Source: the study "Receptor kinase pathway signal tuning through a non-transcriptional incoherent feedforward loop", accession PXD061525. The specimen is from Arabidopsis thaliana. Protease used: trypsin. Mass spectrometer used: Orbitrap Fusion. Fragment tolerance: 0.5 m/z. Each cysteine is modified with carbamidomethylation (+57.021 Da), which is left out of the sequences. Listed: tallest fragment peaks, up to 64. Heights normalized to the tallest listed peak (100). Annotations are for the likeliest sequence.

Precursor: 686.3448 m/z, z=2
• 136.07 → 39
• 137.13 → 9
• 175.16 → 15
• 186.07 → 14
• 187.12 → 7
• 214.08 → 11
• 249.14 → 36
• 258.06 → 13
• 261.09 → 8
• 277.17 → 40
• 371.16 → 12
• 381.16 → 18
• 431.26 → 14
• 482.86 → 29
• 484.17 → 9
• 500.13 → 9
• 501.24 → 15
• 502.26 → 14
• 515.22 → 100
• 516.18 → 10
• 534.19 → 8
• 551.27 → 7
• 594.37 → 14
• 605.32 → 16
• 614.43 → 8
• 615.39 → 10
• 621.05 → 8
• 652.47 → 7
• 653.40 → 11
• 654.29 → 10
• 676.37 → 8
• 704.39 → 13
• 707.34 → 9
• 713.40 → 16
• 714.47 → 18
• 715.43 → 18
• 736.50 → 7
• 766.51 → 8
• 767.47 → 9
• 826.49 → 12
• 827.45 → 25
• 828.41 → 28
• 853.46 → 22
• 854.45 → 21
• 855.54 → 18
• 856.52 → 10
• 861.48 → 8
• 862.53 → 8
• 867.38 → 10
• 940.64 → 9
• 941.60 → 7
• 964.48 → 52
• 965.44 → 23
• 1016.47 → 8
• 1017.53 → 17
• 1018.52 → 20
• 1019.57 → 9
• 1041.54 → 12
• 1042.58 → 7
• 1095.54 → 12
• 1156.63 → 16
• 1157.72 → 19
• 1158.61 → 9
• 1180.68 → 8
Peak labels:
261.09,y2
431.26,y4
594.37,y5
707.34,y6
867.38,y7
964.48,y8
482.86,y8++
1095.54,y9
277.17,b2
249.14,a2
136.07,imm(Y)
965.44,y8 isotope
Ranked matches:
1) IYMPCIYAVNK - 0.99
Molecular formula: C63H98N14O16S2; Calculated mass: 1370.6727 Da; Explained intensity: 28%; Cleavages seen: 7 of 10; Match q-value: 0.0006; Measured neutral mass: 1370.675 Da; Order not fixed by the main ion series: I1-Y2, A8-V9, N10-K11